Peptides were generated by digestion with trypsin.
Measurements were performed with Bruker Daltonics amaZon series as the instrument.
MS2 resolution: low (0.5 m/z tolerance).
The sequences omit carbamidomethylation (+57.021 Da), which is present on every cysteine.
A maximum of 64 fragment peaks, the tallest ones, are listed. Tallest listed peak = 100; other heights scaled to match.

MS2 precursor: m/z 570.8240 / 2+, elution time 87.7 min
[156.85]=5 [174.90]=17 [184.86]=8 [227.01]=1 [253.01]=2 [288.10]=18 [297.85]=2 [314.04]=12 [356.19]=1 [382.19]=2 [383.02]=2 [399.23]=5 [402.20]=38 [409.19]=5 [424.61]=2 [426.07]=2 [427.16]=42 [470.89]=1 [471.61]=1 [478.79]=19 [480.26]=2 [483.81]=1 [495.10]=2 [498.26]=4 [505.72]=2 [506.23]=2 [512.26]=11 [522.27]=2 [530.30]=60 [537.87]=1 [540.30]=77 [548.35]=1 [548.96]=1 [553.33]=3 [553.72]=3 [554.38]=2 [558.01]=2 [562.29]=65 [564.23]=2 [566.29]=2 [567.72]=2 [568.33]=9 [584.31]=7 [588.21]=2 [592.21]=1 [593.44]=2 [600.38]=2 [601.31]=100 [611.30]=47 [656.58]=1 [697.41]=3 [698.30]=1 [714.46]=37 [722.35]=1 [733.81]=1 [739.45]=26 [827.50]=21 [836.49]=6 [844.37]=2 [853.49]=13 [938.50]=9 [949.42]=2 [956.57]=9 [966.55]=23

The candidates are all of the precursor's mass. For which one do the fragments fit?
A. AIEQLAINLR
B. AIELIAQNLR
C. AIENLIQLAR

B. Matches among the b and y ions: 11 for A, 17 for B and 8 for C.

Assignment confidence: 0.99
Peaks accounted for: y5 = 601.31 | b5 = 540.30 | prec-H2O++ = 562.29 | y4 = 530.30 | b6 = 611.30 | b4 = 427.16 | y3 = 402.20 | y6 = 714.46 | b7 = 739.45 | b9 = 966.55 | y7 = 827.50 | y8++ = 478.79 | y2 = 288.10 | y1 = 174.90 | b8 = 853.49 | b3 = 314.04 | y4-H2O or a5 = 512.26 | y8-H2O or a9 = 938.50 | y8 = 956.57 | y5-NH3 = 584.31 | b8-NH3 = 836.49 | a4 = 399.23 | b4-H2O = 409.19 | y6-NH3 = 697.41 | b9-NH3 = 949.42 | y6-NH3 M+1 = 698.30